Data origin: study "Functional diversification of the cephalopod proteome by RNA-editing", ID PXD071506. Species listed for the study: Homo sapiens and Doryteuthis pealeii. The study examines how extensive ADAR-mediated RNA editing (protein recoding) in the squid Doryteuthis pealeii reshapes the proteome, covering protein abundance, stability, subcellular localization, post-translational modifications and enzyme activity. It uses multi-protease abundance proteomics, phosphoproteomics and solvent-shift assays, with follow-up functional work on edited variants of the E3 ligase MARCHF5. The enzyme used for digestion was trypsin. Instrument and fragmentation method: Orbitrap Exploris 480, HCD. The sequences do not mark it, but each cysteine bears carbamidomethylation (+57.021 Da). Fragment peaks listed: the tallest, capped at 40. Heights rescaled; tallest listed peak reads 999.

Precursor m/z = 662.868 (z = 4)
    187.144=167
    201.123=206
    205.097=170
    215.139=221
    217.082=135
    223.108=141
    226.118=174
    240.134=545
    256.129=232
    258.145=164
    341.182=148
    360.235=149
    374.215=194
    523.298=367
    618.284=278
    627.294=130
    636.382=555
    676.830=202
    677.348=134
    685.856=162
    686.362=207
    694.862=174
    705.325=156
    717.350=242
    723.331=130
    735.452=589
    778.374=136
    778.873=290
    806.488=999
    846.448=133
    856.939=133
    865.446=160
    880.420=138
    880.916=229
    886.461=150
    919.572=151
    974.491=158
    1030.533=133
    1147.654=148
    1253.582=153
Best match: EKTLGPDHPAVAATLNNLAVLYGKR, 0.90
Mods: none
Calculated monoisotopic mass: 2647.4446 Da
Intensity explained: 55%
Backbone bonds with an ion: 9 of 24
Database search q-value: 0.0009
Protein: Kinesin light chain (P46825)
Position in protein: 293-317
Neutral mass: 2647.443 Da
Residues whose order the peaks leave open: E1-K2, T3-T14, G23-R25
Fragment ions:
    187.144=167 "int TL-CO"
    201.123=206 "?"
    205.097=170 "?"
    215.139=221 "int TL"
    217.082=135 "?"
    223.108=141 "?"
    226.118=174 "?"
    240.134=545 "b2-H2O"
    256.129=232 "?"
    258.145=164 "b2"
    341.182=148 "b3-H2O"
    360.235=149 "y3"
    374.215=194 "?"
    523.298=367 "y4"
    618.284=278 "?"
    627.294=130 "?"
    636.382=555 "y5"
    676.830=202 "?"
    677.348=134 "?"
    685.856=162 "b14-H2O^2"
    686.362=207 "b14-H2O^2 13C"
    694.862=174 "b14^2"
    705.325=156 "?"
    717.350=242 "?"
    723.331=130 "?"
    735.452=589 "y6"
    778.374=136 "?"
    778.873=290 "?"
    806.488=999 "y7"
    846.448=133 "?"
    856.939=133 "b17-NH3^2"
    865.446=160 "b17^2"
    880.420=138 "?"
    880.916=229 "?"
    886.461=150 "?"
    919.572=151 "y8"
    974.491=158 "?"
    1030.533=133 "?"
    1147.654=148 "y10"
    1253.582=153 "?"